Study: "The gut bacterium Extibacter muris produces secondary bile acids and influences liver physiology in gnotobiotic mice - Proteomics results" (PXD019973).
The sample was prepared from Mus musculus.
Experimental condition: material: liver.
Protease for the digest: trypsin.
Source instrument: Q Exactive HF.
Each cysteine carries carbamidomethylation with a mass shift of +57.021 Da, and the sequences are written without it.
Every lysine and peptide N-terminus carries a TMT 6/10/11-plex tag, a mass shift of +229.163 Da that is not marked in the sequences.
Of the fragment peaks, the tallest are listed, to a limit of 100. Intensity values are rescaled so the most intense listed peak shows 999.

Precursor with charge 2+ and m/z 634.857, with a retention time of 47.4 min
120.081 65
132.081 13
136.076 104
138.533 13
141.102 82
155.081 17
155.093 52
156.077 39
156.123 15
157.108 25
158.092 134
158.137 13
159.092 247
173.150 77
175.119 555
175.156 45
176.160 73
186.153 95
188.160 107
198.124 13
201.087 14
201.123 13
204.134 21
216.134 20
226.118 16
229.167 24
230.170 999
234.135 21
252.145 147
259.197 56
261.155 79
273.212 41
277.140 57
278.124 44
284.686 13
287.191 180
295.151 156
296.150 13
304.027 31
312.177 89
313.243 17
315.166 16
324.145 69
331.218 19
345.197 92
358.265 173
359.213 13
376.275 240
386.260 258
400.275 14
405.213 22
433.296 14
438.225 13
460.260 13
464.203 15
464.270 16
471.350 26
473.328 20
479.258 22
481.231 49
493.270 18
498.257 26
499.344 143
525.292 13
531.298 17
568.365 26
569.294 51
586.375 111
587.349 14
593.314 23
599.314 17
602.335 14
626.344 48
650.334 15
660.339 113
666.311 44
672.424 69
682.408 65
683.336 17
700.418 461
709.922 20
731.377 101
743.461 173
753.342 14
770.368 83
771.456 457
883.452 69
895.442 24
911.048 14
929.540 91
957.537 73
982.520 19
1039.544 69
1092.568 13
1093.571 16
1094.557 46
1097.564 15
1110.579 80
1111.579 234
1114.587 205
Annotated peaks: {"175.119": "y1 +R", "312.177": "y2 +H", "498.257": "y3 +W", "569.294": "y4 +A", "683.336": "y5 +N", "770.368": "y6 +S", "883.452": "y7 +L", "982.520": "y8 +V", "287.191": "b1 +G", "386.260": "b2 +V", "499.344": "b3 +L", "586.375": "b4 +S", "700.418": "b5 +N", "771.456": "b6 +A", "957.537": "b7 +W", "157.108": "y1-H2O", "158.092": "y1-NH3", "295.151": "y2-NH3", "481.231": "y3-NH3", "666.311": "y5-NH3", "753.342": "y6-NH3", "568.365": "b4-H2O", "682.408": "b5-H2O", "259.197": "a1", "358.265": "a2", "471.350": "a3", "672.424": "a5", "743.461": "a6", "929.540": "a7", "626.344": "precursor-NH3^2", "201.123": "internal LS", "296.150": "internal WH-CO", "315.166": "internal LSN", "324.145": "internal WH", "159.092": "imm W", "230.170": "whole tag"}
Match: GVLSNAWHR, probability 99%
Modified residues: only the fixed ones
Elemental formula: C54[13C]4H90N17[15N]O14
Explained intensity: 63%
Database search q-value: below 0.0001
Protein: Sulfite oxidase, mitochondrial (Suox, Q8R086)
Organism: Mus musculus